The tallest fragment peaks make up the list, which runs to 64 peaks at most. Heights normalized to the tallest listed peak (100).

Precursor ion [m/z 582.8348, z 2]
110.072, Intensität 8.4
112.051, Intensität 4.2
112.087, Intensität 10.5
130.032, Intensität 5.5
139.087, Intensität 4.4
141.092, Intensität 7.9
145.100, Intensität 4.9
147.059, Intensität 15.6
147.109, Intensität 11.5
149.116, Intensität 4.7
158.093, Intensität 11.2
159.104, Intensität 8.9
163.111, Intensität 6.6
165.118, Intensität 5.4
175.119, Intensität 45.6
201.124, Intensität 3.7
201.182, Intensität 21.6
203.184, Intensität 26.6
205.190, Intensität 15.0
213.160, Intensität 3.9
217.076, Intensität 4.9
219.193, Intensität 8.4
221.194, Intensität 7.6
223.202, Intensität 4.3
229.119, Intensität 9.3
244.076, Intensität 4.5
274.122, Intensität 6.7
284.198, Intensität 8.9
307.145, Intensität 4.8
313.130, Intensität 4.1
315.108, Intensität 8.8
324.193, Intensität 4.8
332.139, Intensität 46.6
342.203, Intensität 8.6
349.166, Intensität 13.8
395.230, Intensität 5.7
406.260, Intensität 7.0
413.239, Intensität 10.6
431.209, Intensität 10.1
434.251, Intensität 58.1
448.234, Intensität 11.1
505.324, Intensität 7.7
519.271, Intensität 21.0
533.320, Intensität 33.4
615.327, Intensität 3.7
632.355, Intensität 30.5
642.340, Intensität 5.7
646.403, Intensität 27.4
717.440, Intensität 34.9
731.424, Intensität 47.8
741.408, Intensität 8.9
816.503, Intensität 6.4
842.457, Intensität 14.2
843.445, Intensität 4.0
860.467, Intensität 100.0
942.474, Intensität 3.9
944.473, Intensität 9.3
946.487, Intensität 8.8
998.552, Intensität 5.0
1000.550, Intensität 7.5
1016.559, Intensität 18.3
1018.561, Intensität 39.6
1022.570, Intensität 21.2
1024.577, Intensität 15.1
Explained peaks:
* 175.119 = y1
* 349.166 = y2
* 448.234 = y3
* 519.271 = y4
* 632.355 = y5
* 731.424 = y6
* 434.251 = b1
* 533.320 = b2
* 646.403 = b3
* 717.440 = b4
* 158.093 = y1-NH3
* 332.139 = y2-NH3
* 431.209 = y3-NH3
* 615.327 = y5-NH3
* 406.260 = a1
* 505.324 = a2
* 213.160 = internal VL
* 274.122 = internal VC[Propionamide]
* 284.198 = internal VLA
* 112.087 = imm. R-NH3
Possible identities:
1. [iTRAQ8plex]-EVLAVC[Propionamide]R 90%
Modified residues: an iTRAQ 8-plex tag on the N-terminus and propionamide on C6
Theoretical neutral mass: 1163.6639 Da
Precursor mass error: -7.6 ppm
Matched intensity: 46%
Cleavages seen: 6 of 6

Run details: Sample origin: Capra hircus. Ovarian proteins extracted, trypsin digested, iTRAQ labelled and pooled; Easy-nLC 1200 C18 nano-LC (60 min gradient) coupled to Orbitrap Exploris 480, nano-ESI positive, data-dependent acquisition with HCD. Proteins were digested with trypsin.